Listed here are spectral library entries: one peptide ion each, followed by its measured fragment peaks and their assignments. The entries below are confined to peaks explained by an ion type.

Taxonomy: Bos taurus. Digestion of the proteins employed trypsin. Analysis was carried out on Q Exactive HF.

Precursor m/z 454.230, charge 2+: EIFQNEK
84.04 = 95 immonium E-H2O
84.08 = 109 immonium K-NH3
86.10 = 406 immonium L/I
87.06 = 22 immonium N
101.07 = 100 immonium Q
102.06 = 132 a1
120.08 = 999 immonium F
129.10 = 160 y1-H2O
130.09 = 79 y1-NH3
147.11 = 169 y1
215.14 = 333 a2
225.12 = 53 b2-H2O
243.13 = 39 b2
258.14 = 81 y2-H2O
276.16 = 104 y2
324.65 = 75 y5-NH3++
333.17 = 162 y5++
372.19 = 39 b3-H2O
390.20 = 202 b3
500.24 = 71 b4-H2O
501.23 = 143 b4-NH3
518.25 = 104 b4
665.33 = 248 y5
Confidence: firm, 99%

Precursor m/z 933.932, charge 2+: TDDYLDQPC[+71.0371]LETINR
136.08 = 129 immonium Y
175.12 = 121 y1
217.08 = 59 b2
251.10 = 57 DY-CO internal
279.10 = 93 DY internal
289.16 = 73 y2
332.11 = 482 b3
392.18 = 65 DYL internal
394.12 = 55 DDY internal
402.25 = 59 y3
467.18 = 150 a4
495.18 = 159 b4
503.29 = 132 y4
508.77 = 47 y8++
563.79 = 61 y9-H2O++
580.26 = 39 a5
608.26 = 98 b5
632.33 = 81 y5
705.28 = 40 b6-H2O
723.28 = 62 b6
745.43 = 43 y6
1016.52 = 999 y8
1127.56 = 80 y9-NH3
1144.58 = 192 y9
1242.57 = 63 y10-NH3
1259.61 = 440 y10
1372.68 = 93 y11
Confidence: firm, 99%